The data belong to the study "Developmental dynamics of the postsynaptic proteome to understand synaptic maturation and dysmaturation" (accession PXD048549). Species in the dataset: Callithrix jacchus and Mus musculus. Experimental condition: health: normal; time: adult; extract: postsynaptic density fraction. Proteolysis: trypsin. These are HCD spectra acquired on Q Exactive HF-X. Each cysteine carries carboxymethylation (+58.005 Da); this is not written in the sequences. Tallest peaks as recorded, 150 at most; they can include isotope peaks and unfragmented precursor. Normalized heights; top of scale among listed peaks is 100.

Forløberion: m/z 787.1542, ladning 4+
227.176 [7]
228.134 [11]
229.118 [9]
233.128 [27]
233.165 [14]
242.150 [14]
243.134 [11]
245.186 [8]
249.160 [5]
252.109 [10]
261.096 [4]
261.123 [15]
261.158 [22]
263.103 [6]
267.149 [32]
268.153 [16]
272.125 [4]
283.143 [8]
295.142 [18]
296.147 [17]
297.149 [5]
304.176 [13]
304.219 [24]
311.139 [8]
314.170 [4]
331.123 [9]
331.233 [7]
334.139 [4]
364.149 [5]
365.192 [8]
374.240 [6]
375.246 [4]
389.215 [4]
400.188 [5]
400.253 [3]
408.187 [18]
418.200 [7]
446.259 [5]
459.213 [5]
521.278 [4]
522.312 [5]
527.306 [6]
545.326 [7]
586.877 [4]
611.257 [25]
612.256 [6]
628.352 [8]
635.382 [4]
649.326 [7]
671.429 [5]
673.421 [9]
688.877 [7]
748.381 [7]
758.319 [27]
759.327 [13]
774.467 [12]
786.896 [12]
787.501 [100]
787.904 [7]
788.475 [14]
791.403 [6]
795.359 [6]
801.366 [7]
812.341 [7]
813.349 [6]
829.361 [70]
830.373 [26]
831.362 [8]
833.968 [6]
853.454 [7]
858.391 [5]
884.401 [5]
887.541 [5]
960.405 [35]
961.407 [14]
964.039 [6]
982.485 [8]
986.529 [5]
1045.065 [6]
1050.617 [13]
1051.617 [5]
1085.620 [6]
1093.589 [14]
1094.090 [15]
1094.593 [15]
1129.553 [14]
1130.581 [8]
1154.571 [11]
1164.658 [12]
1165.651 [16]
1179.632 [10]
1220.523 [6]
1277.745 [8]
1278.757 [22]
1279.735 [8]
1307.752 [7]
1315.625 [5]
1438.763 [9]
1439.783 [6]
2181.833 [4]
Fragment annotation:
* 252.109 = b2
* 331.233 = y3
* 334.139 = int DFA
* 365.192 = b3
* 389.215 = int FIQ
* 408.187 = int PYF
* 446.259 = y4
* 527.306 = y5-H2O
* 545.326 = y5
* 611.257 = b5
* 612.256 = b5 isotope
* 649.326 = int PYFIQ
* 673.421 = y6
* 758.319 = b6
* 759.327 = b6 isotope
* 774.467 = y7
* 801.366 = a7
* 812.341 = b7-NH3
* 813.349 = b7-NH3 isotope
* 829.361 = b7
* 887.541 = y8
* 960.405 = b8
* 961.407 = b8 isotope
* 1045.065 = y17^2
* 1050.617 = y9
* 1051.617 = y9 isotope
* 1093.589 = y18^2
* 1094.090 = y18^2 isotope
* 1094.593 = y18^2 2nd isotope
* 1220.523 = b10
* 1307.752 = y11
First choice: HNIMDFAMPYFIQVMKEYLTKVDAIK (prob. 0.99)
Formula: C146H225N33O38S3
Calculated mass: 3144.5850 Da
Precursor mass error: +0.8 ppm
Intensity explained: 34%
Cleavages seen: 16 of 25
Species: Callithrix jacchus
Precursor neutral mass: 3144.588 Da